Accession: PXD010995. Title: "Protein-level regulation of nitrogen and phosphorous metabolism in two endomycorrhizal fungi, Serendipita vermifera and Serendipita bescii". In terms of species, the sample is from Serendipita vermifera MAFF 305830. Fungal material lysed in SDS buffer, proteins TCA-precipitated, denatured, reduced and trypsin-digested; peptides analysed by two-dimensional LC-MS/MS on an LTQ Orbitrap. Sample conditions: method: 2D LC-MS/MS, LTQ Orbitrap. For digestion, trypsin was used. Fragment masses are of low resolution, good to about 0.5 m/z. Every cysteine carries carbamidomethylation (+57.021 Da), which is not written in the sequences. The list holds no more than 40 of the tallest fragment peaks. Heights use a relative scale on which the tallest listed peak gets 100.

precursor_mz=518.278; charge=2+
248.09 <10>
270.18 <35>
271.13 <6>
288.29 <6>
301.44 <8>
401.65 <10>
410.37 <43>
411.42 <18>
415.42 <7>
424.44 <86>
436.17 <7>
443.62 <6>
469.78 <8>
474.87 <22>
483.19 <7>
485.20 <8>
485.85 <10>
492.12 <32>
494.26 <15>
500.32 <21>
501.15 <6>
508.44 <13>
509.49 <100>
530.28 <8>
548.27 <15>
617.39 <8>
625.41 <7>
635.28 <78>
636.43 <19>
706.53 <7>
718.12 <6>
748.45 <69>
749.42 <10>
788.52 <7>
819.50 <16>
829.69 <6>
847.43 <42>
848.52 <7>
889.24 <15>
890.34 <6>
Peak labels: 248.09 y(2); 548.27 y(4); 635.28 y(5); 748.45 y(6); 847.43 y(7); 424.44 y(7)(2+); 474.87 y(8)(2+); 288.29 b(3); 625.41 b(6); 788.52 b(7); 889.24 b(8); 530.28 y(4)-18; 617.39 y(5)-18; 270.18 b(3)-18; 509.49 parent-18(2+); 636.43 y(5) M+1; 749.42 y(6) M+1; 848.52 y(7) M+1; 890.34 b(8) M+1
Rank 1: STVLSHYTK
ID confidence: confident
Not ruled out: nothing close
Formula: C46H74N12O15
Calculated monoisotopic mass: 1034.5397 Da
Intensity explained: 68%
Neutral mass: 1034.541 Da
Residues whose order the peaks leave open: none